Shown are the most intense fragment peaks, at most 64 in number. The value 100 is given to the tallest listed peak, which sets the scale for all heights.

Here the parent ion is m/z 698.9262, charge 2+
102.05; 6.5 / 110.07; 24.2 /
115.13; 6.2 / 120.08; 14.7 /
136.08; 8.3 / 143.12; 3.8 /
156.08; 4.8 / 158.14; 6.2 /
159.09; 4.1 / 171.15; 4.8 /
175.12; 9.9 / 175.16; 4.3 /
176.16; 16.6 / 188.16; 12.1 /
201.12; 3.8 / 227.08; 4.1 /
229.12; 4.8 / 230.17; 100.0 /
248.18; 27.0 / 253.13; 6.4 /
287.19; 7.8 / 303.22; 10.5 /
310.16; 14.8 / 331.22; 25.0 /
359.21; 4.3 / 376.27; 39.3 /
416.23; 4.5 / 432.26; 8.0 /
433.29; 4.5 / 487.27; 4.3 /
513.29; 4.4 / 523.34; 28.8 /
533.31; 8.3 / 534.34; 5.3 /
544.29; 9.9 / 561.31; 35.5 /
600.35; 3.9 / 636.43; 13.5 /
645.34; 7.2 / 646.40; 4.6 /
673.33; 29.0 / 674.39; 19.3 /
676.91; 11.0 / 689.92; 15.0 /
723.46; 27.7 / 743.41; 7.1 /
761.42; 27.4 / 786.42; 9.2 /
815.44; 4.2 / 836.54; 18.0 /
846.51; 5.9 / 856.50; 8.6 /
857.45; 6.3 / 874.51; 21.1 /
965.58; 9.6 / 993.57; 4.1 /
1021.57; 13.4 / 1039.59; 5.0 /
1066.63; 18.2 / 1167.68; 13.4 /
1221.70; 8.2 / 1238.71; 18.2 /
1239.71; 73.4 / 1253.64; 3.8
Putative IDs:
* [+229.1629]-TTELSLFK[+229.1629]: confident, 99%
Modified residues: a TMT 6/10/11-plex tag on the N-terminus and a TMT 6/10/11-plex tag on K8
Elemental formula: C59[13C]8H111N11[15N]2O18
Calculated mass: 1395.8379 Da
Share of listed intensity explained: 55%
Cleavages seen: 7 of 7
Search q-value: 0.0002
Protein match: V-type proton ATPase subunit S1 (NEMVEDRAFT_v1g243800, A7S9P7)
Location: 314-321
Measured neutral mass: 1395.838 Da
Residues the ladder does not order: none
Fragment assignments: 230.17 (whole tag), 376.27 (y1+), 561.31 (b3+), 523.34 (y2+), 723.46 (y4+), 761.42 (b5+), 331.22 (b1+), 874.51 (b6+), 674.39 (b4+), 1066.63 (y7+), 836.54 (y5+), 689.92 (precursor-H2O++), 120.08 (imm(F)), 636.43 (y3+), 1021.57 (b7+), 303.22 (a1+), 965.58 (y6+), 856.50 (b6-H2O+), 533.31 (a3+), 432.26 (b2+), 743.41 (b5-H2O+), 102.05 (imm(E)), 846.51 (a6+), 646.40 (a4+), 993.57 (a7+), 201.12 (int(LS))

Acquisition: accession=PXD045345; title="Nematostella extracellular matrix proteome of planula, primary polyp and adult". The sample was sourced from Nematostella vectensis. Mesoglea decellularized with N-lauryl-sarcosinate and water washes; proteins solubilized in 1 M DTT at 90 °C, TCA precipitated, SP3 trypsin digestion, TMT10plex labelling pooled as TMT9plex, offline high pH RP fractionation, LC-MS/MS on Q Exactive. Sample details: material: decellularized mesoglea (extracellular matrix). Proteins were cut into peptides with trypsin. Spectra from Q Exactive.